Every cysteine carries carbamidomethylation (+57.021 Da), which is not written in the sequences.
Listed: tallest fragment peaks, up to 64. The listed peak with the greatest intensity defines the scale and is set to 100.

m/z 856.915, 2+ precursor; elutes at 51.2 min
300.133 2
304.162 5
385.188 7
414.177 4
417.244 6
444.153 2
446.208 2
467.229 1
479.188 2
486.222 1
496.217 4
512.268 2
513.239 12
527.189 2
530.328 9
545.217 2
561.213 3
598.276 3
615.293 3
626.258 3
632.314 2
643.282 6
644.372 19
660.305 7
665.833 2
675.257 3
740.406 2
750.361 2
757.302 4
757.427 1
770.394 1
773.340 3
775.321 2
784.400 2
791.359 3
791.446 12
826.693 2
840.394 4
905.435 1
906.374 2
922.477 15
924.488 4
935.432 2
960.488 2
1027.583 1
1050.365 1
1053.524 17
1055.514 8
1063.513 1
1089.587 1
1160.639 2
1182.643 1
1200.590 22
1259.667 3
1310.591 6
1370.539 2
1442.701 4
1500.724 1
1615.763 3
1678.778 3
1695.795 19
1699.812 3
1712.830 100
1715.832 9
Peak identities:
- 300.133: int GNQ
- 304.162: y2
- 385.188: b4
- 417.244: y3
- 496.217: b5-NH3
- 513.239: b5
- 530.328: y4
- 632.314: a6
- 643.282: b6-NH3
- 644.372: y5
- 660.305: b6
- 750.361: y12++
- 773.340: b7-H2O
- 791.359: b7
- 791.446: y6
- 922.477: y7
- 1053.524: y8
- 1200.590: y9
- 1442.701: y11
- 1712.830: parent
Possible identities: {"VNGNQFMMFNIIER": "99%"}
PTMs: none; Explained intensity: 66%; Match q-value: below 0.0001; Source protein: Cytochrome c oxidase accessory protein FixG (SAMN05444388_105284, A0A1M5P9N8); Taxon: Flavobacterium johnsoniae; Neutral mass: 1711.815 Da

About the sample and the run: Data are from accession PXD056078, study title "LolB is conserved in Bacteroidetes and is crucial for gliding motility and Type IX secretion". Sample from Flavobacterium johnsoniae. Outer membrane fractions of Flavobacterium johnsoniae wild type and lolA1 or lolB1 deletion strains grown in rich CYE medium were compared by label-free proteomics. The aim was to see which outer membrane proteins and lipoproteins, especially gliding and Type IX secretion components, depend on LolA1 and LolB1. Proteolytic enzyme: trypsin. Acquisition was done on timsTOF Pro.